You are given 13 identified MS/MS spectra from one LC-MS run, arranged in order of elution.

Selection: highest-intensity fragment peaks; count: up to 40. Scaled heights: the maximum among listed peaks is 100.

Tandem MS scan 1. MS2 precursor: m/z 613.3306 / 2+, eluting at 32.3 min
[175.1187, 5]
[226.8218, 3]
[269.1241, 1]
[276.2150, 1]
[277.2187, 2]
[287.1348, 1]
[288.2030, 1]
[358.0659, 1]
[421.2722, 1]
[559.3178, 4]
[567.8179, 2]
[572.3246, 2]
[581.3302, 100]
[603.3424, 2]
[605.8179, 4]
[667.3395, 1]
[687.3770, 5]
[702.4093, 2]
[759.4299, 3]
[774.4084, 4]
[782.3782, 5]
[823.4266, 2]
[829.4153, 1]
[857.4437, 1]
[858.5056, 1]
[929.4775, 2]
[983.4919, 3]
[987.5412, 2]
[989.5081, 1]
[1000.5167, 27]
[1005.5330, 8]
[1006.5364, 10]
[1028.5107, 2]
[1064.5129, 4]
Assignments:
175.1187  y1
559.3178  y5
687.3770  y7
774.4084  y8
667.3395  b4
823.4266  b6
287.1348  y2-NH3
603.3424  b4-CH4SO
702.4093  b5-CH4SO
759.4299  b6-CH4SO
987.5412  b8-CH4SO
581.3302  precursor-CH4SO++
Suggested sequence: (+304.21)-M(+15.99)SAGVGVER
Assignment confidence: 90%
Protein match: Large ribosomal subunit protein bL19 (rplS, Q6ML99)

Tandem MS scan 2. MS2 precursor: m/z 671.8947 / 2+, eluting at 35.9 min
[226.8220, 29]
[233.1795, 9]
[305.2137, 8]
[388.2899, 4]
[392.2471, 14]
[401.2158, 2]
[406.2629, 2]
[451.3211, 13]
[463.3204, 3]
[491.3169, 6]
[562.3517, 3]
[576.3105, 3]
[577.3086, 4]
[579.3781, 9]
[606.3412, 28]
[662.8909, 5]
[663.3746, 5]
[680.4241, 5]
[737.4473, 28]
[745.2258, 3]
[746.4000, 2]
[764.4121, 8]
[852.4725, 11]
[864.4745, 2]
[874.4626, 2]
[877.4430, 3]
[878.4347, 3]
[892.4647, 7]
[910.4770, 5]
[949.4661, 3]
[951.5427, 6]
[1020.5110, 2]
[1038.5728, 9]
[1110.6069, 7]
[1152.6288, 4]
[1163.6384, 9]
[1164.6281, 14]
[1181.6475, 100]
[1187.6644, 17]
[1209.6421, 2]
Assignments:
451.3211  y1
579.3781  y2
680.4241  y3
737.4473  y4
852.4725  y5
951.5427  y6
392.2471  b1
491.3169  b2
606.3412  b3
764.4121  b5
892.4647  b6
562.3517  y2-NH3
746.4000  b5-H2O
874.4626  b6-H2O
463.3204  a2
864.4745  a6
662.8909  precursor-H2O++
305.2137  cleaved tag
Suggested sequence: (+304.21)-SVDGTQK(+304.21)
Assignment confidence: 99%
Protein match: Dual-specificity RNA methyltransferase RlmN (rlmN, Q6MPV7)

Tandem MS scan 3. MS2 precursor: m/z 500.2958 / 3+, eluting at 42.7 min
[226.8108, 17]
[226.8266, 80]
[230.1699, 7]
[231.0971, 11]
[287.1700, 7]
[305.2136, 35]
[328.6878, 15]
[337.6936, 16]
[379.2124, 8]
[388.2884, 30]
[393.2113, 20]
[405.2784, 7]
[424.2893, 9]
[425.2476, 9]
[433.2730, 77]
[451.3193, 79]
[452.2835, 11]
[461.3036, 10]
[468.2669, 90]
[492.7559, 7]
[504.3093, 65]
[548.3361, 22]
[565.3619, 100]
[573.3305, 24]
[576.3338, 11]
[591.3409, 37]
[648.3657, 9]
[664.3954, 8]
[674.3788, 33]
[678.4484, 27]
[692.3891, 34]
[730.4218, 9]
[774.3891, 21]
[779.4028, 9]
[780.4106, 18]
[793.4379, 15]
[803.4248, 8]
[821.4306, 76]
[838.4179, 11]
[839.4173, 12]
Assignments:
451.3193  y1
565.3619  y2
678.4484  y3
433.2730  b1
504.3093  b2
591.3409  b3
692.3891  b4
821.4306  b5
548.3361  y2-NH3
573.3305  b3-H2O
674.3788  b4-H2O
803.4248  b5-H2O
405.2784  a1
664.3954  a4
793.4379  a5
231.0971  internal TE
305.2136  cleaved tag
Suggested sequence: (+304.21)-QASTELNK(+304.21)
Assignment confidence: 99%

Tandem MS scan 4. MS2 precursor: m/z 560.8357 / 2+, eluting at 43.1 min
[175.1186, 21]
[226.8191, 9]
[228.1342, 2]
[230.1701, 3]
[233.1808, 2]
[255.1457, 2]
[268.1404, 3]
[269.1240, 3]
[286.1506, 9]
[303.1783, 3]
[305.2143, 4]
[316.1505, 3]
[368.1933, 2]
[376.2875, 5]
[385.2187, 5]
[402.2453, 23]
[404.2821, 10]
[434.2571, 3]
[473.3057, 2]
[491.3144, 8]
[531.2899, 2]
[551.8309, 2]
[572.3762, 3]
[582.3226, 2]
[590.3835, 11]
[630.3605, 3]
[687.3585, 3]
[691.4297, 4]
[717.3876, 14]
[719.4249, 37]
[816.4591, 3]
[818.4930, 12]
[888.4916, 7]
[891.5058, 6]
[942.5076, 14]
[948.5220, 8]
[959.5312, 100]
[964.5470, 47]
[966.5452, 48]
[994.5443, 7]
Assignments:
175.1186  y1
303.1783  y2
402.2453  y3
531.2899  y4
630.3605  y5
717.3876  y6
404.2821  b1
491.3144  b2
590.3835  b3
719.4249  b4
818.4930  b5
286.1506  y2-NH3
385.2187  y3-NH3
473.3057  b2-H2O
572.3762  b3-H2O
376.2875  a1
691.4297  a4
551.8309  precursor-H2O++
316.1505  internal SVE
305.2143  cleaved tag
Suggested sequence: (+304.21)-VSVEVQR
Assignment confidence: 99%
Protein match: DNA gyrase subunit B (gyrB, Q6MRR8)

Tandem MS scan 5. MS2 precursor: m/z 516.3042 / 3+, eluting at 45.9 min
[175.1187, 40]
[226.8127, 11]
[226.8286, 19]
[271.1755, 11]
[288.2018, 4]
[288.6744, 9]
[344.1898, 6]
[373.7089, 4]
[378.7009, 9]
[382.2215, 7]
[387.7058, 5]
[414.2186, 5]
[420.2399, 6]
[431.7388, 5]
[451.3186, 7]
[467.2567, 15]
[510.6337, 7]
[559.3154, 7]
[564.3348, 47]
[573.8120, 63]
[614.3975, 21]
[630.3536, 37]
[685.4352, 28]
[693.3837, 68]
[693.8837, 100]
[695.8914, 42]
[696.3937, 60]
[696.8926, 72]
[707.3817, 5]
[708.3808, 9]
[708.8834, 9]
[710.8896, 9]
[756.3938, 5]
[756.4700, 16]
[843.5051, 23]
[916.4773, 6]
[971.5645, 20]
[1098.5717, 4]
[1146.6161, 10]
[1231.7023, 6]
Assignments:
175.1187  y1
288.2018  y2
614.3975  y6
685.4352  y7
756.4700  y8
843.5051  y9
971.5645  y10
564.3348  y11++
420.2399  b1
288.6744  b2++
431.7388  b5++
467.2567  b6++
1146.6161  b9
573.8120  b9++
630.3536  b10++
271.1755  y2-NH3
559.3154  b2-NH3
344.1898  b3-NH3++
387.7058  b4-NH3++
916.4773  b6-NH3
Suggested sequence: (+304.21)-DRQSAAVGGLIR
Assignment confidence: 99%
Protein match: Putative pilus assembly transmembrane protein (PilQ, Q6MRH2)

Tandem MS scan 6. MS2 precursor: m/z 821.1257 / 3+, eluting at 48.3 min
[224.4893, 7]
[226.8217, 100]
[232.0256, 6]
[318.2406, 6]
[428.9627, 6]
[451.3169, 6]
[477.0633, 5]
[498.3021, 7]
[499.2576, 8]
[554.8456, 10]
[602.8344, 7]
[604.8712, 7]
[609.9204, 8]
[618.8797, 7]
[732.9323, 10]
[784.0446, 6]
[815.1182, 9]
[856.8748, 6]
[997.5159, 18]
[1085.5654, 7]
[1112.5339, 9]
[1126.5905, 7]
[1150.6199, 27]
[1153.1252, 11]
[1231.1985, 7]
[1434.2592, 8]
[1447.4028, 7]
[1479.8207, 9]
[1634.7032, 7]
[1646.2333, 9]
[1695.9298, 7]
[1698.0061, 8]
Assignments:
997.5159  y8
499.2576  y8++
1112.5339  y9
498.3021  b3++
554.8456  b4++
618.8797  b5++
732.9323  b7++
815.1182  precursor-H2O+++
Suggested sequence: (+304.21)-K(+304.21)EEIQLDTHQQSQLR
Assignment confidence: 90%
Protein match: Cyclic nucleotide-binding domain-containing protein (Bd3374, Q6MI06)

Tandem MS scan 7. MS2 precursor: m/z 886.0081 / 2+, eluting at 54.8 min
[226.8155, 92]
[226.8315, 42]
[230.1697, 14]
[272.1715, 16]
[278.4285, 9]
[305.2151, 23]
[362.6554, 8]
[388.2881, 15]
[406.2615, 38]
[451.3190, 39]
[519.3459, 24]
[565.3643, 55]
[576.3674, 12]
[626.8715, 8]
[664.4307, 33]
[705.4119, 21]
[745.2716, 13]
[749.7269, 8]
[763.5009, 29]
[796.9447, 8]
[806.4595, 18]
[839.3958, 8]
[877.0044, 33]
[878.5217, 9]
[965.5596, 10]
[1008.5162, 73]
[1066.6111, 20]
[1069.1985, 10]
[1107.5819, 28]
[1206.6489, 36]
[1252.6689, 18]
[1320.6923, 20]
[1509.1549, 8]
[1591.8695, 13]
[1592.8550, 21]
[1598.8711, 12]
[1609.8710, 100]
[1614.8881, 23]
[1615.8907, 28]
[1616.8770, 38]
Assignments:
451.3190  y1
565.3643  y2
664.4307  y3
763.5009  y4
878.5217  y5
965.5596  y6
1066.6111  y7
1252.6689  y9
406.2615  b1
519.3459  b2
576.3674  b3
705.4119  b4
806.4595  b5
1008.5162  b7
1107.5819  b8
1206.6489  b9
1320.6923  b10
877.0044  precursor-H2O++
305.2151  cleaved tag
Suggested sequence: (+304.21)-TLGETSDVVNK(+304.21)
Assignment confidence: 99%
Protein match: Histidine--tRNA ligase (hisS, P60913)

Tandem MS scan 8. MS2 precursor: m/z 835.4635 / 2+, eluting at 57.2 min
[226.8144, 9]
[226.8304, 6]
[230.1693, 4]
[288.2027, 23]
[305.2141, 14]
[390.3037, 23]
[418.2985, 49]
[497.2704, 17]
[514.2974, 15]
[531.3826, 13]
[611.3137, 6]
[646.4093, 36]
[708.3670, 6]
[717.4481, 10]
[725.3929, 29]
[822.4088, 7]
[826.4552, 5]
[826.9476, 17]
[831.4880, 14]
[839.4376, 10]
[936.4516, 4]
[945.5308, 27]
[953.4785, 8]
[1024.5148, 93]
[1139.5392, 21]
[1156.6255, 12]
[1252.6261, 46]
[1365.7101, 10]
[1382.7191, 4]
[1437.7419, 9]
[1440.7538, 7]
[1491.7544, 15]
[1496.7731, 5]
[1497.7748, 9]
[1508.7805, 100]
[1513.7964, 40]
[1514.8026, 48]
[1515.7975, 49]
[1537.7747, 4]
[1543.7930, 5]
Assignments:
288.2027  y2
514.2974  y4
725.3929  y6
839.4376  y7
953.4785  y8
1024.5148  y9
1139.5392  y10
1252.6261  y11
418.2985  b1
531.3826  b2
646.4093  b3
717.4481  b4
831.4880  b5
945.5308  b6
1156.6255  b8
1382.7191  b10
497.2704  y4-NH3
611.3137  y5-NH3
708.3670  y6-NH3
822.4088  y7-NH3
936.4516  y8-NH3
390.3037  a1
826.4552  precursor-H2O++
826.9476  precursor-NH3++
305.2141  cleaved tag
Suggested sequence: (+304.21)-IIDANNPNPELR
Assignment confidence: 99%
Protein match: Protease HtpX homolog (htpX, Q6MNG9)

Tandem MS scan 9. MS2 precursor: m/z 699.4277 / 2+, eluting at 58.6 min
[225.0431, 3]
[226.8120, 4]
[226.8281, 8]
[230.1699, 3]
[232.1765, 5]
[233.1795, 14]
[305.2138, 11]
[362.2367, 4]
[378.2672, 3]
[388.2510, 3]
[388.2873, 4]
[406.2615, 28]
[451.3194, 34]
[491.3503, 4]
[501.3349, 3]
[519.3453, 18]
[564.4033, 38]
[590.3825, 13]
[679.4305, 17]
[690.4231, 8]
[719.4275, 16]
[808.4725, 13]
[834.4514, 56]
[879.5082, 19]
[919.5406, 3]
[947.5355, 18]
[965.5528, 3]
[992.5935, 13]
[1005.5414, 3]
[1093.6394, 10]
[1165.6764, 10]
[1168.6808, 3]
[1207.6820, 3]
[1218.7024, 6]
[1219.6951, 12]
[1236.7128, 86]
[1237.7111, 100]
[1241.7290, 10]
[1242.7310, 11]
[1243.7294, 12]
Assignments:
451.3194  y1
564.4033  y2
679.4305  y3
808.4725  y4
879.5082  y5
992.5935  y6
406.2615  b1
519.3453  b2
590.3825  b3
719.4275  b4
834.4514  b5
947.5355  b6
501.3349  b2-H2O
378.2672  a1
491.3503  a2
919.5406  a6
690.4231  precursor-H2O++
305.2138  cleaved tag
Suggested sequence: (+304.21)-TIAEDIK(+304.21)
Assignment confidence: 99%
Protein match: Putative adventurous gliding motility protein R (aglR, Q6MQP0)

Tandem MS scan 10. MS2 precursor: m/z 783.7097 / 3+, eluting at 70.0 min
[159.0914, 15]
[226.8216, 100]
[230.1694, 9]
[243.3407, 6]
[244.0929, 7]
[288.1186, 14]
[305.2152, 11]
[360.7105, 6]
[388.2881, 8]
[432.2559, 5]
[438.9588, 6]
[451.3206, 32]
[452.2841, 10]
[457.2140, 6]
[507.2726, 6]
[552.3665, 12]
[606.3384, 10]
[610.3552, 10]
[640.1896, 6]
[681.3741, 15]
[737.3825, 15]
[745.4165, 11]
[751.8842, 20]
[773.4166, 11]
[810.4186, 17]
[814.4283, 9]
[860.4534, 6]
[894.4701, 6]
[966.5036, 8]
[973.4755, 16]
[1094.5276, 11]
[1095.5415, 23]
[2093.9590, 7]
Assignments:
451.3206  y1
681.3741  y3
810.4186  y4
973.4755  y5
610.3552  b3
773.4166  b4
860.4534  b5
745.4165  a4
159.0914  immonium W
305.2152  cleaved tag
Suggested sequence: (+304.21)-TGFYSSENWYEDDK(+304.21)
Assignment confidence: 99%
Protein match: Prolyl oligopeptidase family protein (Bd3466, Q6MHS4)

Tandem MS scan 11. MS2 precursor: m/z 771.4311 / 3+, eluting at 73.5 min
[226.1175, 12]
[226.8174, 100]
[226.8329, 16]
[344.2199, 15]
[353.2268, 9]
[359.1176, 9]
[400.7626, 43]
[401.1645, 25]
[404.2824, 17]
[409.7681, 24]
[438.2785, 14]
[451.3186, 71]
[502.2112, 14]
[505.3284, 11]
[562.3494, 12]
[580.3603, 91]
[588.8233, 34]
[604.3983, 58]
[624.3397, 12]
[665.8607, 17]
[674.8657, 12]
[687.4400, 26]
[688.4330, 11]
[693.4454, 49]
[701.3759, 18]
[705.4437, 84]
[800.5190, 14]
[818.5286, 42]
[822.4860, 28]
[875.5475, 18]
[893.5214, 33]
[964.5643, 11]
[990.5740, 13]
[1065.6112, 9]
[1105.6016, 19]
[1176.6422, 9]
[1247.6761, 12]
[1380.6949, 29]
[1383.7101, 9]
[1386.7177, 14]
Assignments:
451.3186  y1
580.3603  y2
693.4454  y3
822.4860  y4
893.5214  y5
964.5643  y6
1065.6112  y7
404.2824  b1
505.3284  b2
604.3983  b3
705.4437  b4
818.5286  b5
875.5475  b6
990.5740  b7
1105.6016  b8
1176.6422  b9
1247.6761  b10
562.3494  y2-H2O
687.4400  b4-H2O
800.5190  b5-H2O
359.1176  internal GDDA
401.1645  internal IGDD
Suggested sequence: (+304.21)-VTVTIGDDAATAAEIEK(+304.21)
Assignment confidence: 99%
Protein match: Enhancing lycopene biosynthesis protein 2 (elb, Q6MQ93)

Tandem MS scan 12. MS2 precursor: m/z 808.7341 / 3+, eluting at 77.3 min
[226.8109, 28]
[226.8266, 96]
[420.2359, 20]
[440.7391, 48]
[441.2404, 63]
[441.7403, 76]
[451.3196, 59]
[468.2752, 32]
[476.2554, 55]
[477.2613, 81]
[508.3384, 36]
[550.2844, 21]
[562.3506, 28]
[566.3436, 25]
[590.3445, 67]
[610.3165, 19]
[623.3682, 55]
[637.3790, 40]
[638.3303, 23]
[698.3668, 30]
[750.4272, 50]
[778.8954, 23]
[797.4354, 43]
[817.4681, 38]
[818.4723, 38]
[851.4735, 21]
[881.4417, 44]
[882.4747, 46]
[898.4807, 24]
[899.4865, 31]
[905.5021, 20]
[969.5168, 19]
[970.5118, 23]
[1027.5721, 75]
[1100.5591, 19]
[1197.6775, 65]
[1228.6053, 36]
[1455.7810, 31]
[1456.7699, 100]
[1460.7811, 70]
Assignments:
451.3196  y1
508.3384  y2
623.3682  y3
851.4735  y5
610.3165  b3
881.4417  b6
1100.5591  b9-CH4SO
Suggested sequence: (+304.21)-AM(+15.99)SPSSPDADFFDIDGK(+304.21)
Assignment confidence: 90%
Protein match: Putative Flp pilus-assembly TadG-like N-terminal domain-containing protein (Bd0148, Q6MRD9)
Apparently also in the isolation window: (+304.21)-YETVTAEELLSPM(+15.99)ADK(+304.21) (3+), giving y2 566.3436, y3 637.3790, b3 698.3668, b4 797.4354, b5 898.4807, b6 969.5168

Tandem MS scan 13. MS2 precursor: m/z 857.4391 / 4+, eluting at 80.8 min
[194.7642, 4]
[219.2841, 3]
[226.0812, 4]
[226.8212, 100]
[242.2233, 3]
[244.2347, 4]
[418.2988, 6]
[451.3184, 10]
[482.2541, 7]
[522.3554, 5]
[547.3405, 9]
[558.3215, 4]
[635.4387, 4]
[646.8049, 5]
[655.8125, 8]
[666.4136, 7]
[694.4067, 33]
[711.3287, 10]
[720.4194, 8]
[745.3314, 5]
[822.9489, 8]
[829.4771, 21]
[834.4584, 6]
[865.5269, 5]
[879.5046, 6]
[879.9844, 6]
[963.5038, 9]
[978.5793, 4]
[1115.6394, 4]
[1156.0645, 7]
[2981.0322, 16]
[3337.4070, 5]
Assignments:
451.3184  y1
522.3554  y2
635.4387  y3
879.5046  y5
978.5793  y6
1115.6394  y7
558.3215  y7++
822.9489  y13++
720.4194  b4
834.4584  b5
963.5038  b6
Suggested sequence: (+304.21)-VNTTNEMDTEMVISGGVTQHVEDLAK(+304.21)
Assignment confidence: 90%
Protein match: Hypothetical abductin-like protein (Bd0834, Q6MPL5)

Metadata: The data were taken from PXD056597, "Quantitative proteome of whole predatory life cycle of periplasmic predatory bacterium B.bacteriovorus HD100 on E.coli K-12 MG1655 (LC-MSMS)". The material is from Bdellovibrio bacteriovorus HD100. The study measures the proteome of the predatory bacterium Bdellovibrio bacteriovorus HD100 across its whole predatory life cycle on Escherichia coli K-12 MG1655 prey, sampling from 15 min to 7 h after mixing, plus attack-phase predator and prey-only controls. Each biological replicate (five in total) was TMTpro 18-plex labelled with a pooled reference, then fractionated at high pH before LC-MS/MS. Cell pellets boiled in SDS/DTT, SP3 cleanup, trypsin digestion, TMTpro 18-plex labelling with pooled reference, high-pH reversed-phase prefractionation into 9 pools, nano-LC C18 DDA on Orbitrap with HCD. Sample conditions: strain: HD100 and K-12 MG1655; material: cell pellet; genotype: wild type; medium: Ca/HEPES buffer. Cleavage enzyme: trypsin. Note that the instrument was Orbitrap Fusion Lumos.